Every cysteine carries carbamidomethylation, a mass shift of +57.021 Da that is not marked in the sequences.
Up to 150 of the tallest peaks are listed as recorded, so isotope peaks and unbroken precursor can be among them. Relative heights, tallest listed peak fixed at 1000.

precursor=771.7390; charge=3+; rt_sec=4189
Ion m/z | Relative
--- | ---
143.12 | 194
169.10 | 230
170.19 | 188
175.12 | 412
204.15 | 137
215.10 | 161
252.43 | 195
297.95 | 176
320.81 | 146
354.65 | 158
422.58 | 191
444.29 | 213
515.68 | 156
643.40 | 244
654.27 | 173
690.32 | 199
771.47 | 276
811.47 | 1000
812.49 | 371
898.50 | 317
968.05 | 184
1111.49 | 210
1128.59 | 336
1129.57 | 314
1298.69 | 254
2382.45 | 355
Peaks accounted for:
175.12  y_1 +R
444.29  y_4 +VAV
643.40  y_6 +AQ
811.47  y_8 +PA
898.50  y_9 +S
1298.69  y_13
690.32  b_8
169.10  int(PA)
Shortlist: {"SSGNSSLGIIVGIDDSPAAQVAVR": 0.90}
Calculated monoisotopic mass: 2312.1972 Da; Share of listed intensity explained: 42%; Bond coverage: 7 of 23; Source protein: Universal stress protein Rv2623 (Rv2623, P9WFD7); Order taken from the database: S1-G8, I9-V11, G12-D15, P17-A18, A19-Q20, V21-V23

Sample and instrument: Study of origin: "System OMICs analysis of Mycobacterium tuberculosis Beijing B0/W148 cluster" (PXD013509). Sample source (organism): Mycobacterium tuberculosis. Recorded for this sample: material: cells; medium: Middlebrook 7H9 with OADC; extract: whole-cell lysate, in-gel trypsin digest. Proteins were cut into peptides with trypsin. What were the spectra measured on? Q Exactive.